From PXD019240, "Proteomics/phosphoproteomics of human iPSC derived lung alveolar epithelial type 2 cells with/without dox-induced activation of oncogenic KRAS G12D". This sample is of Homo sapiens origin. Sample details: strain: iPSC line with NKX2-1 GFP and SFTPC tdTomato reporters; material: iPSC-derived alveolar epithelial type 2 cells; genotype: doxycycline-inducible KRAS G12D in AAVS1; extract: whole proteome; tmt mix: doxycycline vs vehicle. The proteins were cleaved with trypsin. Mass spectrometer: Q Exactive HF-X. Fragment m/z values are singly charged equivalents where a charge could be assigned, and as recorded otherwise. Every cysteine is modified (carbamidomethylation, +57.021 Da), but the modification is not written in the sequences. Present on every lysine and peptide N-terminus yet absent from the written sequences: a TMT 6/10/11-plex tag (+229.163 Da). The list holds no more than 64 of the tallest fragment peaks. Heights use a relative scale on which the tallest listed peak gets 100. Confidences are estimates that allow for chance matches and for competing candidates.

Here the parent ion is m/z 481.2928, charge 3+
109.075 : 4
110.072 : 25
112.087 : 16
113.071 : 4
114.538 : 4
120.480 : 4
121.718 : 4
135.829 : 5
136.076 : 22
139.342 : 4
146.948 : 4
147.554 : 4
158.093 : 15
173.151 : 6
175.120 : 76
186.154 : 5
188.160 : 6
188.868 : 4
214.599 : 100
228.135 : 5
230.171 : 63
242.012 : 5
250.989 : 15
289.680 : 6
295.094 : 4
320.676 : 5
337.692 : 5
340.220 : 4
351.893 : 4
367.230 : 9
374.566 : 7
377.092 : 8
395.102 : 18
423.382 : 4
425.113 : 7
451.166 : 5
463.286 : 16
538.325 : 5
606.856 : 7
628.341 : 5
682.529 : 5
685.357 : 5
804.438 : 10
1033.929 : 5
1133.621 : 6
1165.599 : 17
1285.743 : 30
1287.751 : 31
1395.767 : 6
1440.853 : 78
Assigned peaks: 175.120 y1 +R; 538.325 y7++; 367.230 b1 +H; 463.286 b4++ +SKN; 158.093 y1-NH3; 110.072 H immonium; 112.087 R-NH3 immonium; 230.171 cleaved tag
Ranking:
#1 HSKNITQR: probable, 90%
Calculated mass: 1440.8567 Da
Matched intensity: 32%
Bonds covered: 3 of 7
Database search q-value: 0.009
Stretches of unproven order: S2-N4, I5-Q7